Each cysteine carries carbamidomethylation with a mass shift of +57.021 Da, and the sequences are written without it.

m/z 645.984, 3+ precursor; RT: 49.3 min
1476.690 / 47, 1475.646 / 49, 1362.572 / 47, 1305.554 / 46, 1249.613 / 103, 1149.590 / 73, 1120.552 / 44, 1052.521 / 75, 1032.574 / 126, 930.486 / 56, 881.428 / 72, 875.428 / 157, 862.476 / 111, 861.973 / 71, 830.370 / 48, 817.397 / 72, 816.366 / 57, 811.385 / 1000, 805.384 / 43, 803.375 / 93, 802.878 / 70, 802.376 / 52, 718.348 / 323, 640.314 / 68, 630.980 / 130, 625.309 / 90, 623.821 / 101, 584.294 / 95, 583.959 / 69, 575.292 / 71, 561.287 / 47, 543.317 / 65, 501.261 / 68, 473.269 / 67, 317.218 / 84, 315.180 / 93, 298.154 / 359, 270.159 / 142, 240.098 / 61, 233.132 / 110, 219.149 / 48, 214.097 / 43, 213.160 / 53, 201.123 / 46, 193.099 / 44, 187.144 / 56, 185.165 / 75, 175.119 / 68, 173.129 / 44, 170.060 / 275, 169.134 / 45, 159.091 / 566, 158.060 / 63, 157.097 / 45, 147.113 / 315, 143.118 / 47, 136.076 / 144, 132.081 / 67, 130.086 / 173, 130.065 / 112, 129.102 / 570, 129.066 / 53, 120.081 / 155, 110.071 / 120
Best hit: WKWWEEERYPEGIK
Chance of being right: 99%
Modifications: none; Elemental formula: C93H126N22O24; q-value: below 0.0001; Measured neutral mass: 1934.930 Da
Fragment matches:
811.385	y(12) 2+
129.102	y(1)-H2O
159.091	imm. W
298.154	b(2)-NH3
718.348	y(11) 2+
147.113	y(1)
130.086	y(1)-NH3
875.428	y(13) 2+
136.076	imm. Y
862.476	y(7)
1249.613	y(10)
584.294	y(13) 3+ 13C
315.180	b(2)
803.375	y(12)-NH3 2+ 13C
625.309	y(10) 2+
317.218	y(3)
802.878	y(12)-NH3 2+
583.959	y(13) 3+
640.314	parent-NH3 3+
501.261	b(3)
473.269	a(3)
543.317	y(5)
802.376	y(12)-H2O 2+
830.370	b(12)-NH3 2+
1120.552	y(9)

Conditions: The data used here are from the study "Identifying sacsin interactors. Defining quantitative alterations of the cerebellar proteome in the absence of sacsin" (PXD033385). Species in the dataset: Homo sapiens and Mus musculus. Sample details: strain: C57BL/6; material: cerebellum; genotype: Sacs knockout; extract: whole tissue lysate (8 M urea); method: Orbitrap Exploris 480. Proteolytic enzyme: trypsin. Fragmentation mode: HCD.